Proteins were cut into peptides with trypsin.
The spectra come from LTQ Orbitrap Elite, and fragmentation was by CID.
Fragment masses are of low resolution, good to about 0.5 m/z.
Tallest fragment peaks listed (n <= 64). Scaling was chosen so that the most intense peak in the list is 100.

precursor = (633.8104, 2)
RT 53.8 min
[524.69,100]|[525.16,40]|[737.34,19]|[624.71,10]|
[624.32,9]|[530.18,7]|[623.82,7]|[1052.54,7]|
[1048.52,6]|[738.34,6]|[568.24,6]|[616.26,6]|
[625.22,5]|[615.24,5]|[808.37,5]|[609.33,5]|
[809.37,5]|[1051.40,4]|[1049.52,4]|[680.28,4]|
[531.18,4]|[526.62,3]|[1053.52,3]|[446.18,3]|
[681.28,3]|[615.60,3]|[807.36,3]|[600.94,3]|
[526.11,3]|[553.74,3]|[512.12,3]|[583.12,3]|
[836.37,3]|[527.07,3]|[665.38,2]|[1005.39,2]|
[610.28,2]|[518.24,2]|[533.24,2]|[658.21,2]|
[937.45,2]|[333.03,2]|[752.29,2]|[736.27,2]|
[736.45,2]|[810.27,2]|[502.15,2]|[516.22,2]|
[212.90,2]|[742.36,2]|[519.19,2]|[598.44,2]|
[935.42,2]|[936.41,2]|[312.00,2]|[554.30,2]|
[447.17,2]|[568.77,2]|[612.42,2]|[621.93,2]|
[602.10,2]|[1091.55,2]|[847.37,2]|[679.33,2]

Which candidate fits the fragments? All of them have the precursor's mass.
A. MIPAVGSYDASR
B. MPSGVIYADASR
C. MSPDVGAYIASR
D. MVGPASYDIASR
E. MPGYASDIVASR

Choice C (MSPDVGAYIASR). b and y ions that find a matching peak: 4 for A, 4 for B, 12 for C, 5 for D and 3 for E.

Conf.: almost certain
Fragment matches: 446.18: y4+; 512.12: b5-H2O+; 524.69: y10++; 530.18: b5+; 568.24: y11++; 609.33: y5+; 610.28: y5+ 13C; 624.71: precursor-H2O++; 658.21: b7+; 680.28: y6+; 737.34: y7+; 738.34: y7+ 13C; 836.37: y8+; 1005.39: b10+; 1048.52: y10+; 1049.52: y10+ 13C